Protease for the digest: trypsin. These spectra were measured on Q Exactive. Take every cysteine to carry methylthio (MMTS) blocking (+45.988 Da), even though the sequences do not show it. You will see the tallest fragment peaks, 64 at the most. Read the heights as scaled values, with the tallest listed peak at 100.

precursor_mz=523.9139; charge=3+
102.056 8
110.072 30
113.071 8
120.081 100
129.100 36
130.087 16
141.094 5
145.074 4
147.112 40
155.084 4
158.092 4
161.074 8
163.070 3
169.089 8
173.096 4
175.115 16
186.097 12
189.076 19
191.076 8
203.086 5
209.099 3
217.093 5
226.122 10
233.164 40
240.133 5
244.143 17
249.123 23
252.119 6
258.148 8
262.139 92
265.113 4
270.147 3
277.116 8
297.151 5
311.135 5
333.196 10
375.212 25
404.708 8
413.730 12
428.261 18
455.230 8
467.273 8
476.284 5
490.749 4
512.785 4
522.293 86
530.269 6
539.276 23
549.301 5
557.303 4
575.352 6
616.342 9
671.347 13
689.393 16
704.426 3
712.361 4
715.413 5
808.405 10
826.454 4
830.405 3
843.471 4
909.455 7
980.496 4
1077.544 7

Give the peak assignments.
120.081 [Imm-F] | 110.072 [Imm-H] | 539.276 [y10 2+] | 249.123 [a2] | 428.261 [y4] | 671.347 [y6] | 808.405 [y7] | 102.056 [Imm-E] | 455.230 [y8 2+] | 404.708 [y7 2+] | 277.116 [b2] | 909.455 [y8] | 1077.544 [y10] | 530.269 [y10-H2O 2+] | 158.092 [y1-NH3] | 980.496 [y9] | 490.749 [y9 2+] | 557.303 [y5] | 270.147 [y5-H2O 2+]

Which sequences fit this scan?
FESEPATHNEPGVR
Match confidence: 0.99

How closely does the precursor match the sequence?
A theoretical m/z of 523.9146 puts the error at -1.3 ppm.

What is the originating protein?
Septin 11 (SEPTIN11, A0A8V0XBE4), residues 66 to 79.